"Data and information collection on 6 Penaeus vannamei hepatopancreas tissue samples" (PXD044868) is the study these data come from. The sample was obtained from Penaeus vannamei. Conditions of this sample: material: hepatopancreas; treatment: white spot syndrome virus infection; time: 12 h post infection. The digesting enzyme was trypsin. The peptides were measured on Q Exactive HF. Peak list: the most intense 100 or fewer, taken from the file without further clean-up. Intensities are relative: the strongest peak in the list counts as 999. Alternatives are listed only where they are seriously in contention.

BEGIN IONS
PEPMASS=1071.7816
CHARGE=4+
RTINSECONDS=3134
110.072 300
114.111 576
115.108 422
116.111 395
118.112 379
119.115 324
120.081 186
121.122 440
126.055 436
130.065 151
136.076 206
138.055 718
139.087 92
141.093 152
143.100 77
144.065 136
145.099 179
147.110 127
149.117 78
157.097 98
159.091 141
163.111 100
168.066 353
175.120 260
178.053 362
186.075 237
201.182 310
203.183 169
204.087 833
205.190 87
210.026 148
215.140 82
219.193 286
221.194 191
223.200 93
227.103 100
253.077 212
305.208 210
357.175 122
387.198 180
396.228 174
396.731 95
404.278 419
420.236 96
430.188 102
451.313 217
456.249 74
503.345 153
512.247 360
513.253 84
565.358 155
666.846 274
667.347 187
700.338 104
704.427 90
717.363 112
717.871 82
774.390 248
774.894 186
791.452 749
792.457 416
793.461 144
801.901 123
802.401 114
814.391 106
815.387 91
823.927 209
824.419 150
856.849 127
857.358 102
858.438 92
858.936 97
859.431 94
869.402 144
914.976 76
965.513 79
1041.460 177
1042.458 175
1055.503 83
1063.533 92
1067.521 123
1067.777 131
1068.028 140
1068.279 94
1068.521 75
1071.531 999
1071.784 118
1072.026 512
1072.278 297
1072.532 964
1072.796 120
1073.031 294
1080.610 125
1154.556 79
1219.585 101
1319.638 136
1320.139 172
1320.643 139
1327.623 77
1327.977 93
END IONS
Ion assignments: [(175.120, "y1"), (512.247, "y4"), (869.402, "y7"), (1041.460, "y9"), (801.901, "y11++"), (1219.585, "y18++"), (1319.638, "y20++"), (404.278, "b1"), (503.345, "b2"), (704.427, "b4"), (1080.610, "b8"), (666.846, "b10++"), (717.363, "b11++"), (774.390, "b12++"), (823.927, "b13++"), (858.438, "b14-H2O++"), (914.976, "b15-H2O++"), (965.513, "b16-H2O++"), (1067.521, "parent-NH3++++"), (1071.784, "parent++++"), (110.072, "imm H"), (136.076, "imm Y"), (114.111, "reporter"), (115.108, "reporter"), (116.111, "reporter"), (118.112, "reporter"), (119.115, "reporter"), (121.122, "reporter"), (513.253, "y4 M+1"), (667.347, "b10++ M+1"), (717.871, "b11++ M+1"), (774.894, "b12++ M+1"), (802.401, "y11++ M+1"), (858.936, "b14-H2O++ M+1"), (859.431, "b14-H2O++ M+2"), (1042.458, "y9 M+1"), (1067.777, "parent-NH3++++ M+1"), (1068.028, "parent-NH3++++ M+2"), (1068.279, "parent-NH3++++ M+3"), (1072.026, "parent++++ M+1"), (1072.278, "parent++++ M+2"), (1072.532, "parent++++ M+3"), (1320.139, "y20++ M+1"), (1320.643, "y20++ M+2")]
Possible peptides:
  [+304.2054]-VVSNFASAHDTNVSLTIDEYVDEK[+304.2054]GDEIDSSYR (very strong)
Mods: an iTRAQ 8-plex tag on the N-terminus and an iTRAQ 8-plex tag on K24
Precursor error: +0.1 ppm
Matched intensity: 46%
Precursor neutral mass: 4283.097 Da